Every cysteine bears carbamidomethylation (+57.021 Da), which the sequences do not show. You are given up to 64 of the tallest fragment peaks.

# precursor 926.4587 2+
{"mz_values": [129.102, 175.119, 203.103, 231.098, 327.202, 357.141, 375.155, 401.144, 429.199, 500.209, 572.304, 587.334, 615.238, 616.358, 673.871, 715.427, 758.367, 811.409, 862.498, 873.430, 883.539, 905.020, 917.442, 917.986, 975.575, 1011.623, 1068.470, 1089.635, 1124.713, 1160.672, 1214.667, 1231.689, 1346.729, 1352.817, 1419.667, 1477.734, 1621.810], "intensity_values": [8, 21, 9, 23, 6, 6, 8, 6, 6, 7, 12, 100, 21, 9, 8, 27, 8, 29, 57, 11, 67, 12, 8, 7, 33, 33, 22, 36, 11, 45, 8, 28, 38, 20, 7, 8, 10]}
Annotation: 587.334 y5; 862.498 y7; 1160.672 y10; 1346.729 y12; 1089.635 y9; 975.575 y8; 811.409 y15^2; 1231.689 y11; 715.427 y6; 231.098 b2; 175.119 y1; 1621.810 y15; 203.103 a2; 616.358 y11^2; 1214.667 y11-17; 375.155 b4; 917.442 precursor-18^2; 673.871 y12^2; 357.141 b4-18
Plausible peptides: {"TEGSMDAANLFKPMLAR": 0.99}
Modified residues: none; Molecular formula: C79H130N22O25S2; Mass error: +0.5 ppm; Intensity explained: 65%; Bond coverage: 11 of 16; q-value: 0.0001; Residues whose order the peaks leave open: T1-E2, G3-S4, P13-A16

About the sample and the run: Cleavage enzyme: trypsin. Recorded on Q Exactive.